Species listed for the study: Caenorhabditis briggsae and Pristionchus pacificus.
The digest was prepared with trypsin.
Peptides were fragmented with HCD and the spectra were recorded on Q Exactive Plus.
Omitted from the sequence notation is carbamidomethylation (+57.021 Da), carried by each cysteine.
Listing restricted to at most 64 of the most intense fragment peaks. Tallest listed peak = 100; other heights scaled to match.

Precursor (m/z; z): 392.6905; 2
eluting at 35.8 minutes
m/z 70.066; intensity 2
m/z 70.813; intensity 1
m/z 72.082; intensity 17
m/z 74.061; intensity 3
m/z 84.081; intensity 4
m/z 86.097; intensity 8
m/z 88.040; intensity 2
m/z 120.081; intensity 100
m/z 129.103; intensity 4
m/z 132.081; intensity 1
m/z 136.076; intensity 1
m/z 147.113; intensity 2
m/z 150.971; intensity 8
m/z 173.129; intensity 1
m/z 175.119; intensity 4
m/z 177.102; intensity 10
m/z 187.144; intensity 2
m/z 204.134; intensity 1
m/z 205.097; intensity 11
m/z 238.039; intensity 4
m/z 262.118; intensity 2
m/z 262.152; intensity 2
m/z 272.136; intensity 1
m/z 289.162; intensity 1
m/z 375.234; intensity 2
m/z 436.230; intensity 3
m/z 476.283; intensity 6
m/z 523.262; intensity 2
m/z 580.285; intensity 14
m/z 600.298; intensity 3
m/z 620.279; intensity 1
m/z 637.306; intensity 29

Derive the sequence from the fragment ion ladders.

The precursor sits at m/z 392.6905 with charge 2+, so the neutral mass is 783.366 Da.

y series, read from the C-terminus, starting from water plus a proton (19.018):
y1 175.119: +156.101 = R
y2 289.162: +114.043 = N
y3 436.230: +147.068 = F
y4 523.262: +87.032 = S
y5 580.285: +57.023 = G
y6 637.306: +57.021 = G
MH+ exceeds the last y ion by 147.07, corresponding to F

b ladder, read from the N-terminal end, beginning with a proton (1.007):
b2 205.097: +204.090 = a gap, perhaps F + G
b3 262.118: +57.021 = G

So the match is FGGSFNR, and its mass works out to 783.366 Da.

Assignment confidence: 99%
Assignments: 120.08: immonium F | 175.12: y1 | 177.10: a2 | 205.10: b2 | 262.12: b3 | 272.14: y2-NH3 | 289.16: y2 | 436.23: y3 | 523.26: y4 | 580.29: y5 | 620.28: y6-NH3 | 637.31: y6